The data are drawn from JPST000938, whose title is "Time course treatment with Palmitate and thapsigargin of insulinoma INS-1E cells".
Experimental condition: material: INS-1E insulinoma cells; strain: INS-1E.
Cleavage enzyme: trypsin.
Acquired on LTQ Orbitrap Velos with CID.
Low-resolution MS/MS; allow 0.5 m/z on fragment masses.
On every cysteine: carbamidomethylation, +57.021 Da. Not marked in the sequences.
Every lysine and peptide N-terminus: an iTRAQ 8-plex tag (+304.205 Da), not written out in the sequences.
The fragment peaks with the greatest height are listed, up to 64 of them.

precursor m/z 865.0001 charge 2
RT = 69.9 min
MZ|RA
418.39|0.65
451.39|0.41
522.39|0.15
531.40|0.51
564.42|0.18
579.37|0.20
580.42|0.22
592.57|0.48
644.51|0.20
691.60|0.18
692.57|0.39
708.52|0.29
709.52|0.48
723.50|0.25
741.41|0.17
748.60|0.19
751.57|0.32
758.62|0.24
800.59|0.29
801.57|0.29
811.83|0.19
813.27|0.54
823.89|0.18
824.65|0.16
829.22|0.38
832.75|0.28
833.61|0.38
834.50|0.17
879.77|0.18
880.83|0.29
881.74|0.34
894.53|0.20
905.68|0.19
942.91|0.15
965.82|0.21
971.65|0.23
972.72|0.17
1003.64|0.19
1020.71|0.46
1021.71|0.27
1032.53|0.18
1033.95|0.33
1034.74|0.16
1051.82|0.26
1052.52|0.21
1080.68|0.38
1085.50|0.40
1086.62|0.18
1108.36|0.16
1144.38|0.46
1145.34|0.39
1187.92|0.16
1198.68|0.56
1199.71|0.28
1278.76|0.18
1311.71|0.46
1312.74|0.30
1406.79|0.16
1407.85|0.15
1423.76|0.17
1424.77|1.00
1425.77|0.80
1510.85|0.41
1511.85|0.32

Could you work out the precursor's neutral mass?
1727.986 Da = 2 × (m/z − 1.00728).

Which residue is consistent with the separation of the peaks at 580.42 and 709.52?
For a gap of 129.10, the match is glutamate (E), with residue mass 129.04.

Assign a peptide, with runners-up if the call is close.
LILNFDEEK 0.99

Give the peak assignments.
b(1) at 418.39; y(1) at 451.39; b(2) at 531.40; y(2) at 580.42; b(3) at 644.51; y(3) at 709.52; b(4) at 758.62; b(5) at 905.68; y(5) at 971.65; y(5) isotope at 972.72; b(6)-NH3 at 1003.64; b(6) at 1020.71; b(6) isotope at 1021.71; y(6) at 1085.50; y(6) isotope at 1086.62; y(7) at 1198.68; y(7) isotope at 1199.71; b(8) at 1278.76; y(8) at 1311.71; y(8) isotope at 1312.74

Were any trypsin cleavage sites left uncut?
None present.